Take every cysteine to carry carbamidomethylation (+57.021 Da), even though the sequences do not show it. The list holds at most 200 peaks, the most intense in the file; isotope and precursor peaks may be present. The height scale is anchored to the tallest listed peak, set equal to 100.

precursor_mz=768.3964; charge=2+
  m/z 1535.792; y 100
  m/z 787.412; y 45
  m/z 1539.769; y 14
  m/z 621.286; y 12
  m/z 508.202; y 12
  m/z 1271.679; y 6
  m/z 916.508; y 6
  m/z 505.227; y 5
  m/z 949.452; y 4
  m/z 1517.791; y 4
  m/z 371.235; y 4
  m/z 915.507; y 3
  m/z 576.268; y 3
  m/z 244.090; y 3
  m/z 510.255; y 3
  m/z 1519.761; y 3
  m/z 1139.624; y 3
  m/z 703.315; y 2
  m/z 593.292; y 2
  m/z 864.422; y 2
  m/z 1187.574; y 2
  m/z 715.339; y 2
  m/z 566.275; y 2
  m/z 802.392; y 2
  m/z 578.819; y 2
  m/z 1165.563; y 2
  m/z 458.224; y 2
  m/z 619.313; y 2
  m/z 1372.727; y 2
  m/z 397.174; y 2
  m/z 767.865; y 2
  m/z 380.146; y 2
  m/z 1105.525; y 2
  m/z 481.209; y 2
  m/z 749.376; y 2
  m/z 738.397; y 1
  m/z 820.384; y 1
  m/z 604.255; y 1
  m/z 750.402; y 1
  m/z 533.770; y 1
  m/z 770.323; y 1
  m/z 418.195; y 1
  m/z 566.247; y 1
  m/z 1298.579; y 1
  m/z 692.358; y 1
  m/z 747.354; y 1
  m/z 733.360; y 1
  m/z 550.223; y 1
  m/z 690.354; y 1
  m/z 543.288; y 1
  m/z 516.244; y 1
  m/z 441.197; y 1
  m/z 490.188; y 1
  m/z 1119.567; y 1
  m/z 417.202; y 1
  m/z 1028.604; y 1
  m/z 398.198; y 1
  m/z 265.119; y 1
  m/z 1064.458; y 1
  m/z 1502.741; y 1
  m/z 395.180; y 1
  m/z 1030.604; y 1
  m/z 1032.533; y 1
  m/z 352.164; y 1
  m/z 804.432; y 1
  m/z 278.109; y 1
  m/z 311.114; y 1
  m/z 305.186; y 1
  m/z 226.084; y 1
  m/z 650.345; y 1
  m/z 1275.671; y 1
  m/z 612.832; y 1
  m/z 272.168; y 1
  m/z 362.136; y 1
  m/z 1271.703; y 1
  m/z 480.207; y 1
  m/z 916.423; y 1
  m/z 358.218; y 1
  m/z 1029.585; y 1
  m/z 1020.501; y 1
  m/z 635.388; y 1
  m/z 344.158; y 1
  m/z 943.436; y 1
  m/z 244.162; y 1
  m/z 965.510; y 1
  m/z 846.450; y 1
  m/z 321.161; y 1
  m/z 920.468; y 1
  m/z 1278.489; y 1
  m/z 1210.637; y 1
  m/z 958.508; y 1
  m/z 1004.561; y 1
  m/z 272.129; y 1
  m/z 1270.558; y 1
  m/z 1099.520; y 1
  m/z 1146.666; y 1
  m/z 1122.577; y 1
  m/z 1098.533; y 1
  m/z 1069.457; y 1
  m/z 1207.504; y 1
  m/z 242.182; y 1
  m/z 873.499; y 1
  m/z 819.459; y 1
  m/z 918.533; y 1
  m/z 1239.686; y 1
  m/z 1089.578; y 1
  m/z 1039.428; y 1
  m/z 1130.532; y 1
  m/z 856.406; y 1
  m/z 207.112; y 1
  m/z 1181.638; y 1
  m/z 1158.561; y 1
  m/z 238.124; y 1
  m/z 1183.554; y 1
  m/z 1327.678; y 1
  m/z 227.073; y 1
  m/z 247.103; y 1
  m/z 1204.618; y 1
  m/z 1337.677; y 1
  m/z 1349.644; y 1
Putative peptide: YTDQLKPFGDVPR
Estimated confidence: almost certain, 99%
Elemental formula: C70H106N18O21
Protein: Glypican-6 (GPC6, Q9Y625)
Position in protein: 193-205
Organism: Homo sapiens
Neutral mass: 1534.778 Da
Ions assigned:
y2 +PR 272.168
y3 +V 371.235
y5 +GD 543.288
y6 +F 690.354
y7 +P 787.412
y8 +K 915.507
y9 +L 1028.604
y10++ +Q 578.819
y11 +D 1271.679
y12 +T 1372.727
b2 +YT 265.119
b3 +D 380.146
b4 +Q 508.202
b5 +L 621.286
b6 +K 749.376
b7 +P 846.450
b10 +FGD 1165.563
y10-NH3 1139.624
b3-H2O 362.136
b4-H2O 490.188
b5-NH3 604.255
b9-H2O 1032.533
a4 480.207
a5 593.292
precursor 1535.792
internal TDQL 458.224
internal PFGDV 516.244

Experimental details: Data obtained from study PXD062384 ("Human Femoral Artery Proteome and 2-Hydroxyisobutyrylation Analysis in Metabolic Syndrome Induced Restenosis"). Biological source: Homo sapiens. Protease for the digest: trypsin. Acquisition was done on timsTOF Pro. These are deconvoluted peaks, so an ion of higher charge, the precursor included, can appear at its 1+ m/z.